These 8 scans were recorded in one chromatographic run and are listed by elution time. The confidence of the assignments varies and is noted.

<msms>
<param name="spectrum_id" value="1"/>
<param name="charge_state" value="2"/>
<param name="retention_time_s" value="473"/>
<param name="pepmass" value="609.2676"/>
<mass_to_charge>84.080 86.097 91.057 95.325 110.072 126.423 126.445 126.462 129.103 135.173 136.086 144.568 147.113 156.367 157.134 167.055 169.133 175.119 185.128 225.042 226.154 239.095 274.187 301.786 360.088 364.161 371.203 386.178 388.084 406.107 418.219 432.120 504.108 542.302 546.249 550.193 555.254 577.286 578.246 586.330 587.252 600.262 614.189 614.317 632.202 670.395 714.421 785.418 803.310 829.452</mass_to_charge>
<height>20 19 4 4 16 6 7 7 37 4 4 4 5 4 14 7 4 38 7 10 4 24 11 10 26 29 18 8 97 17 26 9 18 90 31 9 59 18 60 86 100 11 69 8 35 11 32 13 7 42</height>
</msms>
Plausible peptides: not identified
Measured neutral mass: 1216.521 Da

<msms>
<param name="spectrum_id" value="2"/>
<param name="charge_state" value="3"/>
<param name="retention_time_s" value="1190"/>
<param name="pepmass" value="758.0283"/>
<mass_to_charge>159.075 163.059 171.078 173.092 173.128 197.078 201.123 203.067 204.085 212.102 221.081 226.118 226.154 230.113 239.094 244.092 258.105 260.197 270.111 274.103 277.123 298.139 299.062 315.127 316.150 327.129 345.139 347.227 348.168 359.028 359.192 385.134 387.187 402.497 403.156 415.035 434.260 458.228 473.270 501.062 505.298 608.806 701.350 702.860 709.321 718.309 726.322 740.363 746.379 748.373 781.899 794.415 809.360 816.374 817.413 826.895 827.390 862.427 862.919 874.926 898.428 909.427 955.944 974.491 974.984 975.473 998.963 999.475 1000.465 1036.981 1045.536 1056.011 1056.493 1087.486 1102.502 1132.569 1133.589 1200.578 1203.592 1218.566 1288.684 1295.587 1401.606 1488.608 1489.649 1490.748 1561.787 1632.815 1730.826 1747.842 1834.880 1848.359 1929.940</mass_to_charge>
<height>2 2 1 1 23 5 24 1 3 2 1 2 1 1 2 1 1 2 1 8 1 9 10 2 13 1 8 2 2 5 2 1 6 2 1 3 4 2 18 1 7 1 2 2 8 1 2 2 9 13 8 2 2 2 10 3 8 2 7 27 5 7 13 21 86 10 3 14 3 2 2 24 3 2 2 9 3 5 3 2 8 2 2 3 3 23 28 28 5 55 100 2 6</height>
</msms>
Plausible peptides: unassigned
Measured neutral mass: 2271.063 Da

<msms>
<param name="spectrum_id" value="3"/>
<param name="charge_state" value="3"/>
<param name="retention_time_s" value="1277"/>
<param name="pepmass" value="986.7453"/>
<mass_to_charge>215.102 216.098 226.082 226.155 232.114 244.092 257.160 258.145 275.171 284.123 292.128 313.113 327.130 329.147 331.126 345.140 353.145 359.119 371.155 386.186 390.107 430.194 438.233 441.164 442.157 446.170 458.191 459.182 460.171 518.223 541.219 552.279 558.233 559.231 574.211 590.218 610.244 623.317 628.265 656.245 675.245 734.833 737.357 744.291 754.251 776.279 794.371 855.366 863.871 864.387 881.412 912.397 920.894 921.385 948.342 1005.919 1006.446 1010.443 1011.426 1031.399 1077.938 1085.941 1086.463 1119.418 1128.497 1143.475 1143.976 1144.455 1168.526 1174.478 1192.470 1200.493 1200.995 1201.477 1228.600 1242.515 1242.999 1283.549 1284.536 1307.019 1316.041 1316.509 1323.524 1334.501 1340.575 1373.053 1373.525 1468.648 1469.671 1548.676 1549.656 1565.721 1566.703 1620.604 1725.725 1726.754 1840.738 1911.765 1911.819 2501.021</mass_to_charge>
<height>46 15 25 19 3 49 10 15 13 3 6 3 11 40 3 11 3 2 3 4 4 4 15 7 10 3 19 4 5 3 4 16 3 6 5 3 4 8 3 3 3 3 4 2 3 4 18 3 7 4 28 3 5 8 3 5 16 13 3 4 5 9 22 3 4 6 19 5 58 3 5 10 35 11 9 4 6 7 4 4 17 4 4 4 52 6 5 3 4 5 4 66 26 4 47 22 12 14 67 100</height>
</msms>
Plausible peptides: unknown
Measured neutral mass: 2957.214 Da

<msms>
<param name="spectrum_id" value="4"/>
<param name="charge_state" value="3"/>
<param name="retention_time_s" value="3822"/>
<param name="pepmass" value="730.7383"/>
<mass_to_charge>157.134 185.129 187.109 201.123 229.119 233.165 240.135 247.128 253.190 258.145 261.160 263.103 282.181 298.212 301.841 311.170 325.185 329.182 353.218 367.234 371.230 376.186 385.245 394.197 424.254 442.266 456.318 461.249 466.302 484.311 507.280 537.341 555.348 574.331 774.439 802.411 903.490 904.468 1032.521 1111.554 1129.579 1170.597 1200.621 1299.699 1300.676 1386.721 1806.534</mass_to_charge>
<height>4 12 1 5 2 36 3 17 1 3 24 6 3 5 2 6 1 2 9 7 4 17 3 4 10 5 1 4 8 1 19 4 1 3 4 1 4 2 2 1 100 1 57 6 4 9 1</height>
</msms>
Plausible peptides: unassigned
Measured neutral mass: 2189.193 Da

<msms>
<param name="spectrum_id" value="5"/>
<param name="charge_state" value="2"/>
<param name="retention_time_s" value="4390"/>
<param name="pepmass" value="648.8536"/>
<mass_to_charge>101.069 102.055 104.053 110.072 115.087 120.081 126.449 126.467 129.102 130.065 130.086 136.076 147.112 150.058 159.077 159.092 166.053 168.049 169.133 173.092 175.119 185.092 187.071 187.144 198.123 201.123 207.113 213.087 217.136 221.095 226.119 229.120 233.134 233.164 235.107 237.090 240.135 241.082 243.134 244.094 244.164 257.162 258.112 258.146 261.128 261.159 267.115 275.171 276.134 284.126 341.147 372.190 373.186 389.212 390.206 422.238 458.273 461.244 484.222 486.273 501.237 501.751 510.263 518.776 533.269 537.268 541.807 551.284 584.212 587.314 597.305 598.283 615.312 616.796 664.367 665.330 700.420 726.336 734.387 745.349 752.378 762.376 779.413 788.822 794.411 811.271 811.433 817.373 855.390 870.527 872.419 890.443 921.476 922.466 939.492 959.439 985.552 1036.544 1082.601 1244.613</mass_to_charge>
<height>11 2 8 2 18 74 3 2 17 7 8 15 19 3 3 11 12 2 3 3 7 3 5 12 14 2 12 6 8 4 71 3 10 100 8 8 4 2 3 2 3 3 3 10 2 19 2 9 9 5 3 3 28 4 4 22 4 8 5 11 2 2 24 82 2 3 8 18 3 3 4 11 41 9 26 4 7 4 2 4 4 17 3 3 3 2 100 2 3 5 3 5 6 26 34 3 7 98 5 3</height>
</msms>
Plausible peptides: no reliable match
Measured neutral mass: 1295.693 Da

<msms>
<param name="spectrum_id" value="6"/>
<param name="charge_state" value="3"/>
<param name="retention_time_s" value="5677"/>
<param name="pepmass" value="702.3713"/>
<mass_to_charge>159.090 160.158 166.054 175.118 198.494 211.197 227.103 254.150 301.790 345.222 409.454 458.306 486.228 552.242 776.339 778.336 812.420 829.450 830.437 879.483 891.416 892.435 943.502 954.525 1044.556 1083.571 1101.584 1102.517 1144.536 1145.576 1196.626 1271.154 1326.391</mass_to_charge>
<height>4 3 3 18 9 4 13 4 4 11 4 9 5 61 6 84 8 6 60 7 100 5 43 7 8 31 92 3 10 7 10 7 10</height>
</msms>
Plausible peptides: no reliable match
Measured neutral mass: 2104.092 Da

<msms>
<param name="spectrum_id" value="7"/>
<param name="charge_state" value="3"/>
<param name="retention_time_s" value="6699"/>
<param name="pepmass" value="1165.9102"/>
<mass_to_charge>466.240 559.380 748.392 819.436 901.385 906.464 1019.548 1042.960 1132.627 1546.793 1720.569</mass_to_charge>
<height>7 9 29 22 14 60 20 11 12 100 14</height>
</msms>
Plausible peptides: no reliable match
Measured neutral mass: 3494.709 Da

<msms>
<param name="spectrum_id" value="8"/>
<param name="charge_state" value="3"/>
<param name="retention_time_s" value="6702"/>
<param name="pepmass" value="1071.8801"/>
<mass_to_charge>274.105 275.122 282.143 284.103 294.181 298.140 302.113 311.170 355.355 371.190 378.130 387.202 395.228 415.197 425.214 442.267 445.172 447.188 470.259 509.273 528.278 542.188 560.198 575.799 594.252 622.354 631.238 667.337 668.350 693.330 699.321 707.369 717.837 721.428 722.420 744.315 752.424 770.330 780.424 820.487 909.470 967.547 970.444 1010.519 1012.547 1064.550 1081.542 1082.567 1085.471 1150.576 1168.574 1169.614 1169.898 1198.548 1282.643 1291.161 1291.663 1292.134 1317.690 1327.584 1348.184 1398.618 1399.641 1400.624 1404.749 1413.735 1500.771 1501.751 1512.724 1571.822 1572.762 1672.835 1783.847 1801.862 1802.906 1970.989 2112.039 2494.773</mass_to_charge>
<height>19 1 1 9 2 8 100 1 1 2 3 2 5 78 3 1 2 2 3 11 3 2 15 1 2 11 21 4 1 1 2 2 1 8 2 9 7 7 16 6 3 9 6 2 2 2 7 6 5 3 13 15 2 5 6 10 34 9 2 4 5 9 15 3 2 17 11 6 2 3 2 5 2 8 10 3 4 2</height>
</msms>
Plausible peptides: no peptide assigned
Measured neutral mass: 3212.618 Da

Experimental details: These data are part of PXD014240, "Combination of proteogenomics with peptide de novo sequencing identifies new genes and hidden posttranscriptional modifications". The sample was prepared from Sordaria macrospora. Sample conditions: strain: R19027 (wild type); genotype: wild type; genome: PRJNA391581; material: mycelium; time: 7 days; medium: BMM liquid medium; method: trypsin digestion, pH 8. Proteolysis: trypsin.